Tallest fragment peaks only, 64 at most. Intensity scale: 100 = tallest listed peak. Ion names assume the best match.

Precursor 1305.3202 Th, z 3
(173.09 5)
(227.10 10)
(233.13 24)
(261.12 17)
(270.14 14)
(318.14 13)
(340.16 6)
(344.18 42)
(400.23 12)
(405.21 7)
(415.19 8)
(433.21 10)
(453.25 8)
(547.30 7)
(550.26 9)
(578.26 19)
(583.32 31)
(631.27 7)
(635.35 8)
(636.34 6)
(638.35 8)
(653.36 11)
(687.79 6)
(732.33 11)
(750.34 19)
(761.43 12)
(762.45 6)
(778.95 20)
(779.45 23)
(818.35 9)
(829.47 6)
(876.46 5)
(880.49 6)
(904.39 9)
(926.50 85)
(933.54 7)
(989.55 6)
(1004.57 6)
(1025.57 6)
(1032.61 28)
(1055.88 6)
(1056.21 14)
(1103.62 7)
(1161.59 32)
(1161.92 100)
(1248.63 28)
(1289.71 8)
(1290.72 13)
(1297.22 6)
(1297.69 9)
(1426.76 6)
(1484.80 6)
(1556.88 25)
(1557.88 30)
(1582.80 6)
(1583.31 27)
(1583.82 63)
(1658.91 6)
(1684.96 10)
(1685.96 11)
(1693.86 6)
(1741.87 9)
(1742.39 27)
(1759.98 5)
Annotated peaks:
m/z 400.23: y3+ +PQR
m/z 547.30: y4+ +F
m/z 761.43: y6+ +TI
m/z 876.46: y7+ +D
m/z 1103.62: y9+ +VK
m/z 1289.71: y11+ +SV
m/z 1556.88: y14+ +PGI
m/z 778.95: y14++
m/z 829.47: y15++ +T
m/z 1582.80: y29++
m/z 173.09: b2+ +TA
m/z 270.14: b3+ +P
m/z 433.21: b4+ +Y
m/z 750.34: b7+ +PGY
m/z 415.19: b4-H2O+
m/z 732.33: b7-H2O+
m/z 405.21: a4+
m/z 779.45: y14++ 13C
m/z 1557.88: y14+ 13C
Ranking: {"TAPYPGYPTDMQAQMTALFATTPGISVVKDTIFPQR": 0.90}
Modifications: none; Elemental formula: C177H273N43O53S2; Calculated mass: 3912.9430 Da; Matched intensity: 23%; Cleavages seen: 12 of 35; Order not shown by the fragments: T1-A2, P5-Y7, P8-T21, P23-I25, S26-V27, V28-K29, T31-I32, P34-R36

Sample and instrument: Sample origin: Akkermansia muciniphila ATCC BAA-835. Experimental condition: strain: MucT (ATCC BAA-835); material: cells; medium: basal medium; treatment: vehicle control; time: 21 h. Digestion of the proteins employed trypsin. Acquired on Orbitrap Exploris 480 with HCD.